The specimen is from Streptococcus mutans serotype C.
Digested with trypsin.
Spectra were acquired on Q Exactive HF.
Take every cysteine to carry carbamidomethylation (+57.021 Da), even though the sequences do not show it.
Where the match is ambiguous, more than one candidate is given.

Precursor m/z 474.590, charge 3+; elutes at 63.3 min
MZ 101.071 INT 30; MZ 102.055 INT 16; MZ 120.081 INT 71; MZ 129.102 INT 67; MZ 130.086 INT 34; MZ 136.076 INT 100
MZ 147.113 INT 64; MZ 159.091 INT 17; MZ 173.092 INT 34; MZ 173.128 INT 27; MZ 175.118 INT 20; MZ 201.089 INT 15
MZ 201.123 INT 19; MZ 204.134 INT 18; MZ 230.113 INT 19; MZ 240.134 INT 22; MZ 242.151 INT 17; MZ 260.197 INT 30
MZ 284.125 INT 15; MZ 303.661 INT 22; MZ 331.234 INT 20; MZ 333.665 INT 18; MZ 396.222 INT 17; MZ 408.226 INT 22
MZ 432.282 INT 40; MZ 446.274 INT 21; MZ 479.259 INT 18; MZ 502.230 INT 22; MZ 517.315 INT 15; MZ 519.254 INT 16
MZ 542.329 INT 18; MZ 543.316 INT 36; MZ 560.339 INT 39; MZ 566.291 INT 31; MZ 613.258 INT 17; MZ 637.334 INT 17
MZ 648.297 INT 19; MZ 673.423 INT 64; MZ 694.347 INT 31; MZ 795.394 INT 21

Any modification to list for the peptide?
No, nothing to report.

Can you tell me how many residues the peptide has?
It has 15 residues.

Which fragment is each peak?
102.055 (imm. E), 120.081 (imm. F), 129.102 (y1-H2O), 130.086 (y1-NH3), 147.113 (y1), 173.092 (a2), 201.089 (b2), 204.134 (y2), 230.113 (int. TGA), 240.134 (y5^2), 284.125 (b3-H2O), 408.226 (y4), 479.259 (y5), 566.291 (y6), 637.334 (y7), 694.347 (y8), 795.394 (y9)

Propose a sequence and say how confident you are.
AETVLITGASAGFGK
Estimated confidence: 90%
Also possible: -
Probable second peptide in the scan: EKFDQVLQTALK, 3+, precursor 473.93. Ions: 260.197 (y2), 331.234 (y3), 432.282 (y4), 560.339 (y5), 648.297 (b5), 673.423 (y6)